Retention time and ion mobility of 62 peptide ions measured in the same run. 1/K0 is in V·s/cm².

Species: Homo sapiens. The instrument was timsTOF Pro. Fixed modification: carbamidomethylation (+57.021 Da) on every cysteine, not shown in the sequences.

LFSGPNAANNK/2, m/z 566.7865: 26.9 min, 1/K0 0.876
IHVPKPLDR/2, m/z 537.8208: 29.2 min, 1/K0 0.906
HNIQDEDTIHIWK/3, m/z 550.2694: 43.7 min, 1/K0 0.847
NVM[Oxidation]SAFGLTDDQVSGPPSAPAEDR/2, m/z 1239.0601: 61.3 min, 1/K0 1.271
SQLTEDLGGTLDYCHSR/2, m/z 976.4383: 53.0 min, 1/K0 1.208
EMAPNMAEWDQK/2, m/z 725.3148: 49.4 min, 1/K0 1.011
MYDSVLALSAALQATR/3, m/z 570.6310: 87.3 min, 1/K0 0.913
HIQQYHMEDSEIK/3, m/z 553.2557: 27.4 min, 1/K0 0.849
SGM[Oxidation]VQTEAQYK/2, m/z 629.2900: 20.1 min, 1/K0 0.924
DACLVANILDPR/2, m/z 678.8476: 75.5 min, 1/K0 1.017
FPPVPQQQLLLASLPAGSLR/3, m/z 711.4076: 92.6 min, 1/K0 0.996
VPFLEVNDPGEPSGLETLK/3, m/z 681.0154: 78.6 min, 1/K0 0.964
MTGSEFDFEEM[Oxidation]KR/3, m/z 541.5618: 40.4 min, 1/K0 0.834
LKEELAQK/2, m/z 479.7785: 14.7 min, 1/K0 0.835
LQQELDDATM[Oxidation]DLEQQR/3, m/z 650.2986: 53.1 min, 1/K0 0.897
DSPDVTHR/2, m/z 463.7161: 4.3 min, 1/K0 0.798
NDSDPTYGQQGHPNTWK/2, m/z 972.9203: 28.2 min, 1/K0 1.112
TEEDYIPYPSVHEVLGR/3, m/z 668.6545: 67.6 min, 1/K0 0.871
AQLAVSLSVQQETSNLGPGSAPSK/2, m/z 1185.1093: 63.5 min, 1/K0 1.317
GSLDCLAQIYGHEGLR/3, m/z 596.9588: 65.0 min, 1/K0 0.888
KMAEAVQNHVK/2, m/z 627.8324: 12.6 min, 1/K0 0.915
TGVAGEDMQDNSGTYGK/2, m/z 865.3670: 31.6 min, 1/K0 1.068
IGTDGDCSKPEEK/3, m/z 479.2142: 15.6 min, 1/K0 0.796
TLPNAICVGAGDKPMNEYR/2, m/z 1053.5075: 50.5 min, 1/K0 1.283
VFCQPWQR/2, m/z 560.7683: 42.1 min, 1/K0 0.870
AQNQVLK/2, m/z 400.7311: 4.7 min, 1/K0 0.783
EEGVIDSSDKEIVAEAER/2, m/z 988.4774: 49.5 min, 1/K0 1.155
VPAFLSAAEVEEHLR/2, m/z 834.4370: 69.5 min, 1/K0 1.167
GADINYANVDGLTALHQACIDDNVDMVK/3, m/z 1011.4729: 75.8 min, 1/K0 1.068
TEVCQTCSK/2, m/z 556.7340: 3.2 min, 1/K0 0.852
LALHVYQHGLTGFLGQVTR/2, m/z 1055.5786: 67.5 min, 1/K0 1.272
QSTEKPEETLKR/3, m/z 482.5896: 14.9 min, 1/K0 0.774
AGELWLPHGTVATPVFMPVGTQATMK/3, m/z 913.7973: 86.0 min, 1/K0 1.035
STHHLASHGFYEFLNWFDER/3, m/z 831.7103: 78.9 min, 1/K0 0.955
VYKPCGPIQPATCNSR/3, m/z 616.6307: 30.7 min, 1/K0 0.866
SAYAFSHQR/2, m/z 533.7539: 16.6 min, 1/K0 0.874
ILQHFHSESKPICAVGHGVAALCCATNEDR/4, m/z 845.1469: 48.4 min, 1/K0 1.068
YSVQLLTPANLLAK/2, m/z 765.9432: 82.7 min, 1/K0 1.045
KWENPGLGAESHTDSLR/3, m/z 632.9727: 36.6 min, 1/K0 0.953
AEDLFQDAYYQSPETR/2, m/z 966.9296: 61.0 min, 1/K0 1.133
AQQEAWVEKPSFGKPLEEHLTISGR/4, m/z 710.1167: 57.8 min, 1/K0 0.963
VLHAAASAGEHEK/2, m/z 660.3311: 3.9 min, 1/K0 1.016
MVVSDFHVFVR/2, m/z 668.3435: 62.0 min, 1/K0 0.997
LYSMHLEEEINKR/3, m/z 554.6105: 42.0 min, 1/K0 0.862
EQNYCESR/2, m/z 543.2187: 6.8 min, 1/K0 0.842
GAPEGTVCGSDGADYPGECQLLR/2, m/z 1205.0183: 56.5 min, 1/K0 1.247
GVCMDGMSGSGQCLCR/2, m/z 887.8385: 41.9 min, 1/K0 1.082
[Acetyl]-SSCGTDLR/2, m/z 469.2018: 13.5 min, 1/K0 0.807
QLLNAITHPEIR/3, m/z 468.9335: 51.3 min, 1/K0 0.821
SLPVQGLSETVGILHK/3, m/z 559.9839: 67.9 min, 1/K0 0.861
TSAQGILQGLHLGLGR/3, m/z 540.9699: 72.9 min, 1/K0 0.837
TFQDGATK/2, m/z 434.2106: 9.6 min, 1/K0 0.783
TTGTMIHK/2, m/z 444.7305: 3.0 min, 1/K0 0.771
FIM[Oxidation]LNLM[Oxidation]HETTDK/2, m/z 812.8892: 49.0 min, 1/K0 1.086
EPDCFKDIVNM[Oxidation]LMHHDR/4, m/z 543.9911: 72.1 min, 1/K0 0.798
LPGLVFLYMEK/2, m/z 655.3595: 89.5 min, 1/K0 0.970
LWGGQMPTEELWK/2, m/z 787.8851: 75.8 min, 1/K0 1.043
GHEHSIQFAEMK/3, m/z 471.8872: 27.8 min, 1/K0 0.801
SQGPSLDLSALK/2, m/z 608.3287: 58.7 min, 1/K0 0.928
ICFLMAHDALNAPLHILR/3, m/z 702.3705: 80.3 min, 1/K0 0.998
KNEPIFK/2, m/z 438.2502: 15.3 min, 1/K0 0.790
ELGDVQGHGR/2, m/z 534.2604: 15.8 min, 1/K0 0.850